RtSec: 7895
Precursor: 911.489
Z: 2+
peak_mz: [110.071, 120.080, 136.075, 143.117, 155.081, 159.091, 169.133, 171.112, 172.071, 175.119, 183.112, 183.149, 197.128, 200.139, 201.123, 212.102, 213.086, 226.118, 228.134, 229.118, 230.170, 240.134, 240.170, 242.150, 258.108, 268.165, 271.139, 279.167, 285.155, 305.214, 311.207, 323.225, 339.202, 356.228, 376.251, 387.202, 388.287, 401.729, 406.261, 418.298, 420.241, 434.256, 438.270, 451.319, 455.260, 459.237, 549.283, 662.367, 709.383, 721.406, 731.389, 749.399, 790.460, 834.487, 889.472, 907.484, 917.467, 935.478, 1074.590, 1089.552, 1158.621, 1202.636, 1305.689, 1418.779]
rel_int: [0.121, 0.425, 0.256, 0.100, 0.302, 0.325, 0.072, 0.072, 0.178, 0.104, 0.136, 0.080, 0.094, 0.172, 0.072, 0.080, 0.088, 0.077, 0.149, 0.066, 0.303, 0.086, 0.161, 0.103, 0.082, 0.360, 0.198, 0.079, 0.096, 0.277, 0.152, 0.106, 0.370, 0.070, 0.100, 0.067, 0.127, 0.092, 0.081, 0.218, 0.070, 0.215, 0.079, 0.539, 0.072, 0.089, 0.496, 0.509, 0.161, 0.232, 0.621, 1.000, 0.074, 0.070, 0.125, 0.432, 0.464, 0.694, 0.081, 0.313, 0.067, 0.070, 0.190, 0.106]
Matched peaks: 279.17 (y2); 434.26 (b1); 549.28 (b2); 662.37 (b3); 749.40 (b4); 935.48 (b5); 1089.55 (b7); 1202.64 (b8); 731.39 (b4-H2O); 917.47 (b5-H2O); 406.26 (a1); 721.41 (a4); 907.48 (a5); 143.12 (int(GL-CO)); 155.08 (int(PG)); 171.11 (int(GL)); 172.07 (int(GN)); 183.11 (int(LS-H2O)); 200.14 (int(NL-CO)); 201.12 (int(LS)); 228.13 (int(NL)); 229.12 (int(DL)); 242.15 (int(GLA)); 268.17 (int(PGL)); 271.14 (int(VGN)); 285.16 (int(GNL)); 339.20 (int(PGLA)); 387.20 (int(LSW)); 438.27 (int(PGLAV)); 120.08 (imm(F)); 159.09 (imm(W)); 305.21 (cleaved tag)
Sequences that fit: {"[TMTpro]-EDLSWPGLAVGNLF": 0.99}
Mods: a TMTpro tag on the N-terminus
Formula: C79[13C]7H129N17[15N]2O24
Calculated monoisotopic mass: 1820.9633 Da
Backbone bonds with an ion: 8 of 13
Neutral mass: 1820.963 Da
Specificity: one end was not made by the enzyme
Stretches of unproven order: P6-G7, A9-N12, L13-F14

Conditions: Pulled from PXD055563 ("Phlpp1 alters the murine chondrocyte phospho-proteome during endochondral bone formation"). Organism of origin: Mus musculus. Sample conditions: material: chondrocytes; extract: total protein (unenriched); fraction: 08. enzyme=trypsin. Which instrument? Orbitrap Fusion Lumos.